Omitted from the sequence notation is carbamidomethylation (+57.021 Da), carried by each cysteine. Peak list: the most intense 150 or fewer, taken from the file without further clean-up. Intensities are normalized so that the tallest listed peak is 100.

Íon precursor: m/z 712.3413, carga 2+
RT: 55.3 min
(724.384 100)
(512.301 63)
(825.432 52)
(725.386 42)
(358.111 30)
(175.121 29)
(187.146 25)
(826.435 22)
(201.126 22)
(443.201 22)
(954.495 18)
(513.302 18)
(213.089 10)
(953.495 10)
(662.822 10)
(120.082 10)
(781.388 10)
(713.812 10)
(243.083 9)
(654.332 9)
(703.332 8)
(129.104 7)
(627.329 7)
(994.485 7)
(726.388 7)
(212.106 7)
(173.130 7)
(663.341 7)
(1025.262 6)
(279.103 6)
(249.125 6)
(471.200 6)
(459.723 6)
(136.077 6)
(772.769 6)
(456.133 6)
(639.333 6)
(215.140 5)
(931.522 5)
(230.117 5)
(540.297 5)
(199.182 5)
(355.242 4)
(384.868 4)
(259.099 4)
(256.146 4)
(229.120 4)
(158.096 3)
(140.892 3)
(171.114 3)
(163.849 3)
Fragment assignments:
175.121  y1 +R
512.301  y4 +SHL
627.329  y5 +D
724.384  y6 +P
825.432  y7 +T
953.495  y8 +Q
243.083  b2 +[Gln->pyro-Glu]-QM
358.111  b3 +D
471.200  b4 +L
158.096  y1-NH3
443.201  a4
703.332  p-H2O^2
201.126  DL-CO internal
212.106  QT-H2O internal
213.089  PD internal
229.120  DL internal
230.117  QT internal
513.302  y4 13C
725.386  y6 13C
726.388  y6 13C2
826.435  y7 13C
Rank 1: [Gln->pyro-Glu]-QMDLQTPDSHLR - high
Modified residues: cyclisation to pyroglutamate on the N-terminus
Chemical formula: C59H94N18O21S
Theoretical neutral mass: 1422.6562 Da
Precursor error: +8.3 ppm
Share of listed intensity explained: 69%
Cleavages seen: 8 of 11
Observed mass: 1422.668 Da

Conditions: Taxon: Homo sapiens. The protease used was trypsin. Fragmentation used: HCD.